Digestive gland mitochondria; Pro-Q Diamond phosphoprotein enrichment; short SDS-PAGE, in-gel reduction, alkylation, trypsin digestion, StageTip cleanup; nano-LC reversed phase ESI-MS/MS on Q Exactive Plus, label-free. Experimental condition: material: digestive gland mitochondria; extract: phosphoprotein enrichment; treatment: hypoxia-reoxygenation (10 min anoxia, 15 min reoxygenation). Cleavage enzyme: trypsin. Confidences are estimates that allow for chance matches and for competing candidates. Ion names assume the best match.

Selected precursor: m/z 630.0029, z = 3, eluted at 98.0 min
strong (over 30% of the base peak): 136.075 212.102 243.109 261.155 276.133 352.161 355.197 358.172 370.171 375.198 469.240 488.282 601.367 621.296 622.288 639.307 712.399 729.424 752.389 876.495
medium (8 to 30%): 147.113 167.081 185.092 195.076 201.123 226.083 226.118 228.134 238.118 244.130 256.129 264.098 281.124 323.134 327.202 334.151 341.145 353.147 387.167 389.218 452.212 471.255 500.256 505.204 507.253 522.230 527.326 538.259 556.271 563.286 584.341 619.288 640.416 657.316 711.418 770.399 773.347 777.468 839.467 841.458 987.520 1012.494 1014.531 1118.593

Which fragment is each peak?
y5 (601.367), y4 (488.282), y3 (375.198), b5 (469.240), y6 (729.424), y7 (876.495), y6-NH3 (712.399), b7-H2O (639.307), b4 (370.171), y2 (261.155), b4-H2O (352.161), internal QF (276.133), b2 (212.102), y3-NH3 (358.172), internal PSAV (355.197), b8-H2O (752.389), internal NQ (243.109), b6-H2O (538.259), b2-NH3 (195.076), b5-NH3 (452.212), internal LN (228.134), b3-H2O (281.124), b4-NH3 (353.147), b10 (1012.494), y1 (147.113), y2-NH3 (244.130), b7 (657.316), y8-NH3 (987.520), b6 (556.271), internal FQL (389.218), b8 (770.399), y4-NH3 (471.255), internal PSA (256.129), y9 (1118.593), internal PS (185.092), internal PSA-H2O (238.118), y5-NH3 (584.341), internal PS-H2O (167.081)

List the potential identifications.
NPSAVSTLNQFQLLNNK
Match confidence: 95%
Lower-ranked matches: none close

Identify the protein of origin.
Apple domain-containing protein (MEDL_25588, A0A8S3RTJ8), residues 587 to 603 (other genes whose proteins hold it: 1).

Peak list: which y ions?
y1, y2, y3, y4, y5, y6, y7 and y9.